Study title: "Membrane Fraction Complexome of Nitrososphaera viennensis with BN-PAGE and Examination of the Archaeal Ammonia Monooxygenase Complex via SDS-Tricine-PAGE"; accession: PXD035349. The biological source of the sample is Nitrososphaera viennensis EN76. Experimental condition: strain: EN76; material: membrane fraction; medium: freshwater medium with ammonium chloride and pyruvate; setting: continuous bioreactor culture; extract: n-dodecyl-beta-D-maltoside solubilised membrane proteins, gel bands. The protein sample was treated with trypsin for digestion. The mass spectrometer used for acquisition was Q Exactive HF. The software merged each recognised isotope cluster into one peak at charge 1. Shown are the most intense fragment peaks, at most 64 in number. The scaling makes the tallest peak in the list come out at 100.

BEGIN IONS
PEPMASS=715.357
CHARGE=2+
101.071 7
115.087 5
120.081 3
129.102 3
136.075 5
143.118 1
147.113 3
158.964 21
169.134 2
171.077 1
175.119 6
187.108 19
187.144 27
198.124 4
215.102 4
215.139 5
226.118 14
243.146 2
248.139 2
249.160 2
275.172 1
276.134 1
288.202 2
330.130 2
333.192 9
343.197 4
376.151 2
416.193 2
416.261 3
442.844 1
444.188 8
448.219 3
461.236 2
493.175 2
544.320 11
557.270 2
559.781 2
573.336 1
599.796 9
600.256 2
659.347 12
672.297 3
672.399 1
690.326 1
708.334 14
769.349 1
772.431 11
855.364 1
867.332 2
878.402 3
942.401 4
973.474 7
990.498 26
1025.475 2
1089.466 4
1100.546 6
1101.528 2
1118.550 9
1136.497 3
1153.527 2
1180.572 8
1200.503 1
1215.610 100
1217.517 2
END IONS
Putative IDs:
* DVPQW(diox)LDQQIR (prob. 0.90)
Modifications: dioxidation on W5
Formula: C62H96N18O21
Cleavages seen: 9 of 10
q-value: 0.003
Protein: Uncharacterized protein (NVIE_005910, A0A060HGU1)
Protein positions: 650-660
Neutral mass: 1428.699 Da
Residues the ladder does not order: D1-V2
Marked peaks:
101.071,imm(Q)
175.119,y1
187.108,a2
198.124,PQ-CO internal
215.102,b2
226.118,PQ internal
288.202,y2
416.261,y3
444.188,PQW(diox) internal
544.320,y4
557.270,PQW(diox)L internal
559.781,y8^2
599.796,y9-NH3^2
659.347,y5
672.297,PQW(diox)LD internal
772.431,y6
973.474,y7-NH3
990.498,y7
1100.546,y8-H2O
1101.528,y8-NH3
1118.550,y8
1215.610,y9